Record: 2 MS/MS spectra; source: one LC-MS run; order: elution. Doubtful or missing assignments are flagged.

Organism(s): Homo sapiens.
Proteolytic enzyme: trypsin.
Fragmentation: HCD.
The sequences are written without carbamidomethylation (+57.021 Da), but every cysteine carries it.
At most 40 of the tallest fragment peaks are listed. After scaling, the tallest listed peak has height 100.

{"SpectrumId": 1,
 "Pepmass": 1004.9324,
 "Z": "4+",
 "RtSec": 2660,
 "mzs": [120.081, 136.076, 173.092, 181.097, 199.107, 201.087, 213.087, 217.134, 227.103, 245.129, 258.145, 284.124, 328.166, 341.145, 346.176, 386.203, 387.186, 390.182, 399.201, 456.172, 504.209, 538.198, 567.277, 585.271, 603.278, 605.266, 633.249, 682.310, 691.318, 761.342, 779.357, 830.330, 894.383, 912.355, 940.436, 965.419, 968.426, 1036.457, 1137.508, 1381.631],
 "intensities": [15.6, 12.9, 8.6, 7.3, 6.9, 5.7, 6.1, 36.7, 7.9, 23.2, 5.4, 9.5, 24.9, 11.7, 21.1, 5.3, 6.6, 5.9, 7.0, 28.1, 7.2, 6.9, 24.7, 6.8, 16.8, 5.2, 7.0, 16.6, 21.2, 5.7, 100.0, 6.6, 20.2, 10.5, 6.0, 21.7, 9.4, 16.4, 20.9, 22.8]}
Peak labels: y4 at 567.277; y5 +D at 682.310; y6 +P at 779.357; y6++ at 390.182; y7 +D at 894.383; y8 +A at 965.419; y9 +A at 1036.457; y10 +T at 1137.508; y12 +PF at 1381.631; y12++ at 691.318; b2 +EA at 201.087; y2-H2O at 258.145; y3-H2O at 386.203; y3-NH3 at 387.186; y6-H2O at 761.342; b3-H2O at 284.124; a2 at 173.092; int(TP-H2O) at 181.097; int(TP) at 199.107; int(DP) at 213.087; int(PF-CO) at 217.134; int(PE) at 227.103; int(PF) at 245.129; int(PTF-H2O) at 328.166; int(PEN) at 341.145; int(PTF) at 346.176; int(PEND) at 456.172; int(PDYQ) at 504.209; int(FM(ox)NE) at 538.198; int(PFTAAD) at 603.278; int(PDYQE) at 633.249; immonium F at 120.081; immonium Y at 136.076
Candidates, best first:
#1 EATPENDPNYFM(ox)NEPTFYTSDGVPFTAADPDYQEK (90%)
Elemental formula: C178H246N40O65S

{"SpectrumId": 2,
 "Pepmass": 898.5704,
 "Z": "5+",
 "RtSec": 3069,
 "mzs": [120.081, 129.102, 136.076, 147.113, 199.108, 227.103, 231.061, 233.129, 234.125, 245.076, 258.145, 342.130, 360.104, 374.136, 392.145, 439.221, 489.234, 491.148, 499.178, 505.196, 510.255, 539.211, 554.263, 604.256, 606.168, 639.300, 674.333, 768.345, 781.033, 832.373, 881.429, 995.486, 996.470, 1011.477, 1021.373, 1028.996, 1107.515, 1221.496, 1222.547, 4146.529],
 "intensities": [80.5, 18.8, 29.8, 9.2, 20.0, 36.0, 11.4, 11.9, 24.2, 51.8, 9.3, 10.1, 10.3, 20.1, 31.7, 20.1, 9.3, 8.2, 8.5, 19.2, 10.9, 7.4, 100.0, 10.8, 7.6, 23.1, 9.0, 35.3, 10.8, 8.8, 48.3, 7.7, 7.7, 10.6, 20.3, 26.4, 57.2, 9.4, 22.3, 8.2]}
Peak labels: y1 +K at 147.113; y3 +YE at 439.221; y4 +A at 510.255; y5 +E at 639.300; y6 +E at 768.345; y7 +I at 881.429; y9 +PE at 1107.515; y9++ at 554.263; y10 +D at 1222.547; b2 +ED at 245.076; b3 +F at 392.145; b4 +F at 539.211; y1-H2O at 129.102; y2-H2O at 258.145; b3-H2O at 374.136; int(PE-CO) at 199.108; int(PE) at 227.103; int(DD) at 231.061; int(DPE) at 342.130; int(DDE) at 360.104; int(DPYL) at 489.234; int(PDYE) at 505.196; immonium F at 120.081; immonium Y at 136.076
Candidates, best first:
#1 EDFFPDYEENGTDLSGAGDPYLDDIDDEMDPEIEEAYEK picked at isotope +1 (70%)
#2 EDFFPDYEEN(deam)GTDLSGAGDPYLDDIDDEMDPEIEEAYEK (20%)
Either deamidation, or the instrument picked a heavier isotope.